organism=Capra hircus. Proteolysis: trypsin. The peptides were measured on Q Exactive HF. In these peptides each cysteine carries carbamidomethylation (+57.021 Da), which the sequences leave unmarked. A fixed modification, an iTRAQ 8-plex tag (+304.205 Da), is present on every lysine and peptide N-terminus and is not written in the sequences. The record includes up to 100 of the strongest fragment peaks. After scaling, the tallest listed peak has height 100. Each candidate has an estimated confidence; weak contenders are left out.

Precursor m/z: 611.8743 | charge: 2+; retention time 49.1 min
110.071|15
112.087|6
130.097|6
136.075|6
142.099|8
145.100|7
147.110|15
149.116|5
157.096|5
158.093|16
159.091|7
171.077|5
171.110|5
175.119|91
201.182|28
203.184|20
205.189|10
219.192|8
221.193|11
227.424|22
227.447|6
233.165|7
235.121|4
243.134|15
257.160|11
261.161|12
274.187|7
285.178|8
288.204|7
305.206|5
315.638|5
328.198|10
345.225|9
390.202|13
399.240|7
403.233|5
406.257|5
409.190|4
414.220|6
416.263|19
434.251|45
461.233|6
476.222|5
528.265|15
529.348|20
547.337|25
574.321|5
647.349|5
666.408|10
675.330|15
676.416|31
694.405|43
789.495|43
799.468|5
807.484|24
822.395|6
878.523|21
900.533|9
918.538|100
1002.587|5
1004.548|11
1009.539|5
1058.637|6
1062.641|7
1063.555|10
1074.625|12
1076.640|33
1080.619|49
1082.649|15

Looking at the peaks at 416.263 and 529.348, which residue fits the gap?
The gap equals 113.085 and corresponds to leucine or isoleucine (L/I), which has a residue mass of 113.084.

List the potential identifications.
#1 ELFLAAVR (near certain)

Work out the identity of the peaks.
ion	m/z
imm(R-17)	112.087
y1-17	158.093
y1	175.119
int LF-28	233.165
y2-17	257.160
int LF	261.161
y2	274.187
y3-17	328.198
y3	345.225
y4-17	399.240
int FLAA	403.233
a1	406.257
y4	416.263
b1	434.251
y5	529.348
b2	547.337
a3	666.408
y6	676.416
b3	694.405
y7	789.495
b4	807.484
b5	878.523

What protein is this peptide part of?
Peroxisomal targeting signal 1 receptor (PEX5, A0A452EPQ9), residues 474 to 481.

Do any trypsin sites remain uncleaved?
No missed sites.